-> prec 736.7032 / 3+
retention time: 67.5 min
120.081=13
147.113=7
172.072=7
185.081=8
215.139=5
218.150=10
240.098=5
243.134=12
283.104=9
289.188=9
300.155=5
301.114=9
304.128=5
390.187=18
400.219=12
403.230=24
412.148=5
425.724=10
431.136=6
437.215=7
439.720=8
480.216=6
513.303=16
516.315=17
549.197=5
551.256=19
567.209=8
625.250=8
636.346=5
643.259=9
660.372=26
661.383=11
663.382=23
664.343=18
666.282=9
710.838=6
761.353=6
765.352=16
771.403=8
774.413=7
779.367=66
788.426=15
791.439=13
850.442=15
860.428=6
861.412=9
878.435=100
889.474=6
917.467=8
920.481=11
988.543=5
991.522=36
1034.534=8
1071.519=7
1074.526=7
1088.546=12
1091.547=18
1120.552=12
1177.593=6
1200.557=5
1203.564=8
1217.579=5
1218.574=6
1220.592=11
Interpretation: no peptide assigned
Observed mass: 2207.088 Da

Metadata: The sample under study is from Homo sapiens. Sample details: material: laser-microdissected kidney biopsy tissue (FFPE); clinical group: idiopathic nephrotic syndrome. Protein digestion was performed with trypsin. MS2 spectra: HCD, acquired on Orbitrap Exploris 480.